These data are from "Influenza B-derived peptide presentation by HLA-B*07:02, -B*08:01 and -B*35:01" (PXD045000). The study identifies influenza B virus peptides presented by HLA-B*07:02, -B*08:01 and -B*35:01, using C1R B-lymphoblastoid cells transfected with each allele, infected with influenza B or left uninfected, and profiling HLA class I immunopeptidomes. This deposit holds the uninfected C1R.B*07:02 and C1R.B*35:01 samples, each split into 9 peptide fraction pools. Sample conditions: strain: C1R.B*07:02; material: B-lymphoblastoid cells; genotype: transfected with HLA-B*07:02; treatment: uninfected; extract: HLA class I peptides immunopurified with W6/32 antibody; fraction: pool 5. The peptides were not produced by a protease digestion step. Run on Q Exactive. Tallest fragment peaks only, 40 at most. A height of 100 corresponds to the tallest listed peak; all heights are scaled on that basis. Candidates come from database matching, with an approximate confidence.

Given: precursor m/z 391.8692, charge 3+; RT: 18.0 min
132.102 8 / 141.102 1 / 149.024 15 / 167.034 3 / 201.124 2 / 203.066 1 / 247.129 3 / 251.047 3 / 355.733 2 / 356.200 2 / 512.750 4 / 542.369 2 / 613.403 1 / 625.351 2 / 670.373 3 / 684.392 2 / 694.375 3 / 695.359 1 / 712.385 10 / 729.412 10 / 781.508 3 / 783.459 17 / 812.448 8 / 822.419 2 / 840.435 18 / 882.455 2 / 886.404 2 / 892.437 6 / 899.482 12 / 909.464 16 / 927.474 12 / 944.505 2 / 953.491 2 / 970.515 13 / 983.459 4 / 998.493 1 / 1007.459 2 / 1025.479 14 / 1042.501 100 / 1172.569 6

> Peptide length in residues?
The peptide has 11 residues.

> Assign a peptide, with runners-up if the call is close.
{"RPRGGTSQSDI": 0.98}

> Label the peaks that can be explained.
[(1042.501, "b10"), (840.435, "b8"), (909.464, "b9-H2O"), (1025.479, "b10-NH3"), (927.474, "b9"), (899.482, "a9"), (712.385, "b7"), (812.448, "a8"), (132.102, "y1"), (512.750, "b10-H2O^2"), (694.375, "b7-H2O"), (247.129, "y2"), (625.351, "b6"), (684.392, "a7"), (203.066, "int(SD)"), (695.359, "b7-NH3")]